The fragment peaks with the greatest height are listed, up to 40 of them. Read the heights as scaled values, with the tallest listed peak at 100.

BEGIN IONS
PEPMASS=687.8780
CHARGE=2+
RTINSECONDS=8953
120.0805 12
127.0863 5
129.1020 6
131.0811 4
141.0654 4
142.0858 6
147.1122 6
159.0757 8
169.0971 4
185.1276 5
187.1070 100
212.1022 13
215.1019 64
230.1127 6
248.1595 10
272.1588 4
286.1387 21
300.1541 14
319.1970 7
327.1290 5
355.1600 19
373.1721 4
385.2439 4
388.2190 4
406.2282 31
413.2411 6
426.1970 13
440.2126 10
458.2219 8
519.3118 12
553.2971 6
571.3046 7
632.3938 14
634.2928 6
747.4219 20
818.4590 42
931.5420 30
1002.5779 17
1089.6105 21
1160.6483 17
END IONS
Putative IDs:
  DVASALADLISATK [0.99]
Modified residues: none; Chemical formula: C59H103N15O22; Calculated monoisotopic mass: 1373.7402 Da; Explained intensity: 89%; Protein match: TLN (MEDL_3170, A0A8S3PY79); Location: 470-483; Observed mass: 1373.741 Da
Fragment matches: 129.10 y1-18; 131.08 int. AS-28; 141.07 int. AS-18; 147.11 y1; 159.08 int. AS; 185.13 int. AL; 187.11 a2; 212.10 int. ASA-18; 215.10 b2; 230.11 int. ASA; 248.16 y2; 272.16 int. SAL; 286.14 b3; 300.15 int. LAD; 319.20 y3; 355.16 b4-18; 373.17 b4; 385.24 int. LISA; 388.22 y4-18; 406.23 y4; 413.24 int. LADL; 426.20 b5-18; 519.31 y5; 632.39 y6; 747.42 y7; 818.46 y8; 931.54 y9; 1002.58 y10; 1089.61 y11; 1160.65 y12

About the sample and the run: This one is from Mytilus edulis. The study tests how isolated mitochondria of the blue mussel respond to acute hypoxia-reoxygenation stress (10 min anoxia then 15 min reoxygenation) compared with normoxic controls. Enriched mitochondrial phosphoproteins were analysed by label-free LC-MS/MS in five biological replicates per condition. Digestive gland mitochondria; Pro-Q Diamond phosphoprotein enrichment; short SDS-PAGE, in-gel reduction, alkylation, trypsin digestion, StageTip cleanup; nano-LC reversed phase ESI-MS/MS on Q Exactive Plus, label-free. Recorded for this sample: material: digestive gland mitochondria; extract: phosphoprotein enrichment; treatment: normoxic control. The proteins were cleaved with trypsin.